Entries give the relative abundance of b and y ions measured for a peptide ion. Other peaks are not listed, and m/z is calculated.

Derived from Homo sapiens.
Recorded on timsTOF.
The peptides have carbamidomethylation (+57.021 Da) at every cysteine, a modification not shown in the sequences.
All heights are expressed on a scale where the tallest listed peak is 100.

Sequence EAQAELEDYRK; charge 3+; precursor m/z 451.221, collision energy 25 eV
412.219   96.1 = y6(2+)
466.277   91.2 = y3
476.740   91.2 = y7(2+)
512.259   65.7 = y8(2+)
581.304   100.0 = y4
710.347   59.8 = y5
823.431   63.7 = y6
952.473   50.0 = y7

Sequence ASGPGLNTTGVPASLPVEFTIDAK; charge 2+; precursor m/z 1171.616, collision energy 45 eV
483.256   100.0 = b6
597.299   58.1 = b7
799.394   53.8 = b9
823.420   78.5 = y7
955.484   78.5 = b11
1019.541   92.5 = y9
1123.574   73.1 = b13
1290.694   25.8 = y12
1323.690   87.1 = b15
1387.747   30.1 = y13
1543.837   50.5 = y15

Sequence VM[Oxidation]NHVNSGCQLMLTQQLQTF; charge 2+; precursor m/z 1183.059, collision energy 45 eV
395.193   100.0 = y3
508.277   67.7 = y4
636.335   54.3 = y5
711.324   26.0 = b6
764.394   57.5 = y6
798.356   69.3 = b7
865.441   20.5 = y7
978.525   76.4 = y8
1015.408   8.7 = b9
1109.566   35.4 = y9
1143.467   41.7 = b10
1350.709   48.8 = y11
1387.592   41.7 = b12
1500.676   43.3 = b13
1601.723   9.4 = b14
1654.793   7.9 = y14

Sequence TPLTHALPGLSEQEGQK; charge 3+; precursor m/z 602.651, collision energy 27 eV
367.713   31.7 = b7(2+)
403.188   35.4 = y7(2+)
461.235   60.8 = y4
501.293   43.4 = b10(2+)
536.767   100.0 = y10(2+)
544.809   58.2 = b11(2+)
589.294   47.1 = y5
621.336   64.0 = b6
718.337   39.7 = y6
734.420   51.3 = b7
805.369   89.9 = y7
830.420   39.7 = b16(2+)
831.472   39.7 = b8
888.494   27.0 = b9
975.474   62.5 = y9
1001.578   41.8 = b10
1072.527   12.7 = y10
1088.610   47.1 = b11

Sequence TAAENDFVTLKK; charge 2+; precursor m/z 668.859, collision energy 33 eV
487.215   93.9 = b5
489.340   50.4 = y4
735.476   88.5 = y6
964.546   95.4 = y8
1093.589   59.5 = y9
1164.626   100.0 = y10
1235.663   38.2 = y11

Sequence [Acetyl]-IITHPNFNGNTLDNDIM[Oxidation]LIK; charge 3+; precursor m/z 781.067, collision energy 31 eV
260.197   20.0 = y2
370.234   27.0 = b3
373.281   40.7 = y3
433.232   37.4 = b7(2+)
489.252   32.6 = y8(2+)
490.253   46.3 = b8(2+)
507.293   40.0 = b4
518.764   10.0 = b9(2+)
520.316   34.4 = y4
545.794   27.0 = y9(2+)
575.786   70.0 = b10(2+)
596.318   36.3 = y10(2+)
626.309   81.1 = b11(2+)
633.400   42.6 = y5
653.340   19.3 = y11(2+)
681.850   37.0 = y12(2+)
682.852   38.2 = b12(2+)
718.388   17.4 = b6
738.872   33.3 = y13(2+)
740.365   96.3 = b13(2+)
748.427   33.0 = y6
797.386   45.2 = b14(2+)
812.406   44.1 = y14(2+)
854.900   21.9 = b15(2+)
862.470   55.6 = y7
865.457   44.4 = b7
869.427   9.6 = y15(2+)
911.442   26.7 = b16(2+)
917.954   55.6 = y16(2+)
977.497   100.0 = y8
979.500   28.9 = b8
984.960   41.8 = b17(2+)
1036.521   5.9 = b9
1037.007   26.3 = y18(2+)
1041.502   25.2 = b18(2+)
1090.581   27.4 = y9
1098.044   17.0 = b19(2+)
1150.564   34.4 = b10
1191.629   20.0 = y10
1251.612   10.0 = b11
1364.696   35.5 = b12
1479.723   24.1 = b13

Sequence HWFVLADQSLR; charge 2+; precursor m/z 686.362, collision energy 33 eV
324.146   75.2 = b2
471.214   79.5 = b3
503.294   9.4 = y4
570.282   72.7 = b4
618.321   100.0 = y5
689.358   85.4 = y6
754.404   40.2 = b6
802.442   37.6 = y7
869.430   44.4 = b7
901.510   65.8 = y8
1048.579   67.5 = y9
1234.658   34.2 = y10

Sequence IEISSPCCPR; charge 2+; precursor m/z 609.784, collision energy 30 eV
356.218   28.6 = b3
592.233   44.3 = y4
689.286   100.0 = y5
776.318   28.1 = y6
863.350   34.0 = y7
976.434   22.2 = y8
1105.476   21.7 = y9

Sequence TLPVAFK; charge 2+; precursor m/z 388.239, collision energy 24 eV
294.181   15.5 = y2
365.218   16.9 = y3
464.287   13.4 = y4
561.340   100.0 = y5
674.424   5.1 = y6

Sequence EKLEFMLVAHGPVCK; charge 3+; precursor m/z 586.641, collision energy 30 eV
258.145   46.2 = b2
349.176   73.9 = y6(2+)
371.229   40.8 = b3
384.695   88.0 = y7(2+)
406.212   89.7 = y3
556.291   100.0 = y10(2+)
560.286   42.4 = y5
599.818   78.3 = b10(2+)
628.329   58.7 = b11(2+)
629.825   40.2 = y11(2+)
647.340   40.8 = b5
694.347   59.2 = y12(2+)
697.345   75.5 = y6
726.389   64.7 = b13(2+)
750.889   54.9 = y13(2+)
768.382   15.8 = y7
778.380   28.3 = b6
806.405   36.4 = b14(2+)
867.451   48.4 = y8
891.464   28.3 = b7
980.535   22.8 = y9
990.533   42.9 = b8
1061.570   26.6 = b9
1111.575   42.9 = y10
1258.644   34.2 = y11

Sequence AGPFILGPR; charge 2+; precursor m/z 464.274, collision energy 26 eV
329.193   100.0 = y3
442.277   83.9 = y4
486.271   27.1 = b5
555.361   58.5 = y5
599.355   25.0 = b6
702.430   22.5 = y6
799.482   4.7 = y7